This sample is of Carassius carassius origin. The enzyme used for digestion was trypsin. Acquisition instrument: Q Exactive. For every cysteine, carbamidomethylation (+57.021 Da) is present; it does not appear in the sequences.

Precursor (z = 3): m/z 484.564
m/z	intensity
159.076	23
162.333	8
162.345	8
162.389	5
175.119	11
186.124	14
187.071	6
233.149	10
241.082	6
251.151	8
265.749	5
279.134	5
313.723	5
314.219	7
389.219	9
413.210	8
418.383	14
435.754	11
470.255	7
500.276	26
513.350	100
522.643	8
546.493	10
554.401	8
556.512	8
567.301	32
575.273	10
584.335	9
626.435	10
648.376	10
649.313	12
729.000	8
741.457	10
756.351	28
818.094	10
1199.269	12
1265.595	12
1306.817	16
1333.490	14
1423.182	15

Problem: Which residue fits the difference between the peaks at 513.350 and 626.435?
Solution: Gap 113.085: leucine or isoleucine (L/I), residue mass 113.084.

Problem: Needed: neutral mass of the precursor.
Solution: The m/z less the proton mass (1.00728), all multiplied by 3, is 1450.670 Da.

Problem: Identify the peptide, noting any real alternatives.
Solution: DAS[+79.9663]VEEDLPLKR - near certain

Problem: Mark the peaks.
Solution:
159.08,a2
175.12,y1
187.07,b2
313.72,y5^2
435.75,y7^2
500.28,y8^2
513.35,y4
626.44,y5
741.46,y6
1265.60,y10

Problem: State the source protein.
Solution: Zinc finger CCCH domain-containing protein 11A (zc3h11a, A0A6P6L0E6, Carassius auratus), residues 269 to 280.